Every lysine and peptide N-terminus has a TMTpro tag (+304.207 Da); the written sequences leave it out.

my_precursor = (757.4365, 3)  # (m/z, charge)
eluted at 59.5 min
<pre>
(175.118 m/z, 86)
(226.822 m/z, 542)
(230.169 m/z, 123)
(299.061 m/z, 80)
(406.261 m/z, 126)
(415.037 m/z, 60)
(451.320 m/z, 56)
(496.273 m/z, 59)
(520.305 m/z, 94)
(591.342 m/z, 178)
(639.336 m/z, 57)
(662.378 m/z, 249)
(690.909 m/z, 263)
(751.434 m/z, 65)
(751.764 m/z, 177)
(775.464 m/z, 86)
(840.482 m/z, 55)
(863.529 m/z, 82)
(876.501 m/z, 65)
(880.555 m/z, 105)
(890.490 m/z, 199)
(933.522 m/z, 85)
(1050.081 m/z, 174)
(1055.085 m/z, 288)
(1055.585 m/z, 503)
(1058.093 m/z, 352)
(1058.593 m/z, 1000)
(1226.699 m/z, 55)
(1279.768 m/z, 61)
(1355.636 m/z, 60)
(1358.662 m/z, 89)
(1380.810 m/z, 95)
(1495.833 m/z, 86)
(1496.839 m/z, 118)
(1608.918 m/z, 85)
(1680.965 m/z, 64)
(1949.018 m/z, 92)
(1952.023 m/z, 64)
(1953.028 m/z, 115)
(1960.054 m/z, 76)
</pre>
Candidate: TNAALDTANTISSVKR
Reliability: confident
Precursor mass error: -0.5 ppm
Share of listed intensity explained: 35%
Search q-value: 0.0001
Observed mass: 2269.288 Da
Annotation: y1 = 175.118; b1 = 406.261; b2 = 520.305; b3 = 591.342; b4 = 662.378; y10^2 = 690.909; precursor-H2O^3 = 751.434; precursor-NH3^3 = 751.764; b5 = 775.464; y13^2 = 840.482; y5-NH3 = 863.529; y5 = 880.555; b6 = 890.490; y9 = 1279.768; y10 = 1380.810; y11 = 1495.833; y11 isotope = 1496.839; y12 = 1608.918

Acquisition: The protein sample was treated with trypsin for digestion. Spectra were acquired on Orbitrap Fusion Lumos.